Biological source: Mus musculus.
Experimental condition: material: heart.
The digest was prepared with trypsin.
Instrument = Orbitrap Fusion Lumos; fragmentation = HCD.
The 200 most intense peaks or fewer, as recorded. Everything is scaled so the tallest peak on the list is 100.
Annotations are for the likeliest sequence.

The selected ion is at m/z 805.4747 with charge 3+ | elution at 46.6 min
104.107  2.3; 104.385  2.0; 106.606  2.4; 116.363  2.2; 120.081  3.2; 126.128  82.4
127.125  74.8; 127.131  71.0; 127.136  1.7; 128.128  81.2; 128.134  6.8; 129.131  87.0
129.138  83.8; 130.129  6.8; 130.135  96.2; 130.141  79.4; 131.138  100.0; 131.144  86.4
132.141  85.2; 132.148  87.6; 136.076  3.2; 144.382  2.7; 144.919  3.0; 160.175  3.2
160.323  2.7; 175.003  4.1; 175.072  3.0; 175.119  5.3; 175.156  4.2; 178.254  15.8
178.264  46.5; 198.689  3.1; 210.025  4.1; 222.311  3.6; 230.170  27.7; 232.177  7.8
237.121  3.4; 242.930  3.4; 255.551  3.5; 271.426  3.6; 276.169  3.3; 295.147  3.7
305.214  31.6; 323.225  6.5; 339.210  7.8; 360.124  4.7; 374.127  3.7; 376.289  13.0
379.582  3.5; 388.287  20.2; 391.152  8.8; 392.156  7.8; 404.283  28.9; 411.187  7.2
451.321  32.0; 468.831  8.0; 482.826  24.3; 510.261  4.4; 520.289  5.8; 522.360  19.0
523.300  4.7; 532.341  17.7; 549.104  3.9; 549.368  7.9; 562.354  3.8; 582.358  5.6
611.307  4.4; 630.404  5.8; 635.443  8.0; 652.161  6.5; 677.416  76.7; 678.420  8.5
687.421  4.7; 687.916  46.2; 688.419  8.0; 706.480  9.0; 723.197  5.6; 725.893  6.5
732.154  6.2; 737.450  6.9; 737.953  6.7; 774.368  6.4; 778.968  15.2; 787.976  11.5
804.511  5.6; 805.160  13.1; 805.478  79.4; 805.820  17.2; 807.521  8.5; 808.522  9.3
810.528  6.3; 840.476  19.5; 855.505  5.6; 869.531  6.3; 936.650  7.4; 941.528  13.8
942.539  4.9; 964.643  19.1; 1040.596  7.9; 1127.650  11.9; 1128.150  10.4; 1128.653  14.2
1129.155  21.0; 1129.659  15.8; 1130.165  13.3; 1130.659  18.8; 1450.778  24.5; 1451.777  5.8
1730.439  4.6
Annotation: y1 +K[+304.2071] 451.32, y3 +PE 677.42, y3 2+ 339.21, y4 +Y 840.48, y5 +T 941.53, y6 +V 1040.60, y10 1450.78, y10 2+ 725.89, b1 +[+304.2071]-V 404.28, b2 +Q 532.34, b3 +K[+304.2071] 964.64, b3 2+ 482.83, b6 2+ +PPT 630.40, b7 2+ +D 687.92, b8 2+ +V 737.45, b9 2+ +T 787.98, y2-H2O 562.35, b9-H2O 2+ 778.97, a1 376.29, a3 936.65, prec 3+ 805.48, int(PPTD) 411.19, int(PPTDVT) 611.31, imm Y 136.08, whole tag 305.21, reporter 126.13, reporter 127.13, reporter 127.13, reporter 127.14, reporter 128.13, reporter 128.13, reporter 129.13, reporter 129.14, reporter 130.13, reporter 130.14, reporter 130.14, reporter 131.14, reporter 131.14, reporter 132.14, reporter 132.15, y3 M+1 678.42, b7 2+ M+1 688.42, b8 2+ M+1 737.95, prec 3+ M+1 805.82, y5 M+1 942.54, y10 M+1 1451.78
Match: [+304.2071]-VQK[+304.2071]PPTDVTYPEK[+304.2071] (0.99)
Monoisotopic mass: 2413.4038 Da
Error: -0.7 ppm
Cleavages seen: 9 of 12
Protein match: NADH dehydrogenase (Ubiquinone) flavoprotein 3 (Ndufv3, Q91WP8)
Location: 213-225
Protein's organism: Mus musculus
Measured neutral mass: 2413.402 Da
Stretches of unproven order: P4-T6, P11-E12